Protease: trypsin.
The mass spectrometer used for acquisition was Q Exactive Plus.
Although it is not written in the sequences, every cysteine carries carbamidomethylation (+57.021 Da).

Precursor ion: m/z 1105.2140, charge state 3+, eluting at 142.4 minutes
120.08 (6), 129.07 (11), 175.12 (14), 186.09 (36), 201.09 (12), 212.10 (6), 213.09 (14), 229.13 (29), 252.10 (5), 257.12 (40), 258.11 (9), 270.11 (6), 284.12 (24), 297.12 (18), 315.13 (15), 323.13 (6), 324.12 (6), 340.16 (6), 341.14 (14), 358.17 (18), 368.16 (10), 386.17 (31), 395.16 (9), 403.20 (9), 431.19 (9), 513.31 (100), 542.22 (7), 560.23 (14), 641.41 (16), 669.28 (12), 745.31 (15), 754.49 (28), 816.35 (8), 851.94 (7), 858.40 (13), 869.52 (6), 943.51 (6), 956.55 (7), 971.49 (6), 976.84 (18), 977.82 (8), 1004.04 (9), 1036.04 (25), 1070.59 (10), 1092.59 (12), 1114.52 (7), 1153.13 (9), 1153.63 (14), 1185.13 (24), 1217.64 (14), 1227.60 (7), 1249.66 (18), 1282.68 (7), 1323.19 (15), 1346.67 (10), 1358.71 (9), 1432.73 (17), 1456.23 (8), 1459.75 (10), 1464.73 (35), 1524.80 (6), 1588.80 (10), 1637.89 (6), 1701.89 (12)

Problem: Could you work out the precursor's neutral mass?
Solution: Subtract 1.00728 from the m/z and multiply the result by 3: 3312.620 Da.

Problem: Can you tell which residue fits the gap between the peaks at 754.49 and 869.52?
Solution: A residue mass of 115.03, that of aspartate (D), matches the observed gap of 115.03.

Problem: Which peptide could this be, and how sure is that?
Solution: AGGAEPDAFEGQIGQAILELEM[+15.9949]NSDLKPQLR
Confidence: 99%
Competing matches: none

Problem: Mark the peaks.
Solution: y4 = 513.31 | b4 = 257.12 | b3 = 186.09 | y26++ = 1464.73 | b5 = 386.17 | a4 = 229.13 | y6 = 754.49 | y18++ = 1036.04 | internal PDA = 284.12 | y21++ = 1185.13 | internal EGQ-H2O = 297.12 | y22++ = 1249.66 | a5 = 358.17 | y5 = 641.41 | internal EGQ = 315.13 | y23++ = 1323.19 | y1 = 175.12 | y10 = 1217.64 | internal PDAFE = 560.23 | internal PD = 213.09 | y10-CH4SO = 1153.63 | internal AE = 201.09 | b8 = 669.28 | y19++ = 1092.59 | y14 = 1701.89 | b2 = 129.07 | y13 = 1588.80 | y12 = 1459.75 | y11 = 1346.67 | y9 = 1070.59 | b5-H2O = 368.16 | internal PDAF = 431.19 | y24++ = 1358.71 | internal GAE = 258.11 | y18-CH4SO++ = 1004.04 | y21-CH4SO++ = 1153.13 | y26-NH3++ = 1456.23 | b9 = 816.35 | y8 = 956.55 | y11-CH4SO = 1282.68 | y16++ = 943.51 | y14-CH4SO = 1637.89 | imm. F = 120.08 | y13-CH4SO = 1524.80 | y7 = 869.52

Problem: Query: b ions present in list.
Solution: b2, b3, b4, b5, b8 and b9.